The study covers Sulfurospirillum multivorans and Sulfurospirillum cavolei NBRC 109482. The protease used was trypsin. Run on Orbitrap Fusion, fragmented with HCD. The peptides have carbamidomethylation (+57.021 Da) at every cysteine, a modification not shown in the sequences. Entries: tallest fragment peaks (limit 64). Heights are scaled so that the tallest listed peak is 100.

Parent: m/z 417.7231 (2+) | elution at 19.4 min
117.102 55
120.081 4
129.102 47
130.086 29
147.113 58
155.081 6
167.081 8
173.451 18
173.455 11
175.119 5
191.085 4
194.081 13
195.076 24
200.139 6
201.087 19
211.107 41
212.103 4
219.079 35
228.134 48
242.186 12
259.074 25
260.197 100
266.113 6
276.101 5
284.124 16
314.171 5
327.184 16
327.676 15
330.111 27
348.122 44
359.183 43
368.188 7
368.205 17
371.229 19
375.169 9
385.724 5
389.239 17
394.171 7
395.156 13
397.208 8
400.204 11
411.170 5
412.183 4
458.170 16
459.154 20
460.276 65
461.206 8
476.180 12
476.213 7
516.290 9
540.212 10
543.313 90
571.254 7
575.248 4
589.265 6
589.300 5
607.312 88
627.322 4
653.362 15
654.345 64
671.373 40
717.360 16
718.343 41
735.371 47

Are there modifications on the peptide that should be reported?
Yes, it carries oxidation on M3.

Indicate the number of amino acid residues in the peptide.
Its length is 7 residues.

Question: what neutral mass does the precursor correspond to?
Take the m/z, subtract 1.00728, multiply what remains by 2, and you get 833.432 Da.

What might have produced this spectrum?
{"VQM[Oxidation]AELK": "99%"}

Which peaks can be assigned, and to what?
147.113 -> y1, 260.197 -> y2, 389.239 -> y3, 460.276 -> y4, 607.312 -> y5, 735.371 -> y6, 368.188 -> y6(2+), 228.134 -> b2, 375.169 -> b3, 575.248 -> b5, 129.102 -> y1-H2O, 130.086 -> y1-NH3, 242.186 -> y2-H2O, 371.229 -> y3-H2O, 543.313 -> y5-CH4SO, 589.300 -> y5-H2O, 671.373 -> y6-CH4SO, 717.360 -> y6-H2O, 718.343 -> y6-NH3, 359.183 -> y6-H2O(2+), 211.107 -> b2-NH3, 200.139 -> a2, 385.724 -> precursor-CH4SO(2+), 191.085 -> internal M[Oxidation]A-CO, 201.087 -> internal AE, 219.079 -> internal M[Oxidation]A, 276.101 -> internal QM[Oxidation], 314.171 -> internal AEL, 330.111 -> internal M[Oxidation]AE-H2O, 348.122 -> internal M[Oxidation]AE, 461.206 -> internal M[Oxidation]AEL, 476.180 -> internal QM[Oxidation]AE

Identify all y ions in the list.
y1, y2, y3, y4, y5 and y6.

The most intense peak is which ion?
That's y2 at m/z 260.197, in other words the last 2 residues (LK), charge 1+.

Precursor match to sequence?
The error is -0.1 ppm, given a calculated m/z of 417.7231.

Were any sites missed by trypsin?
No.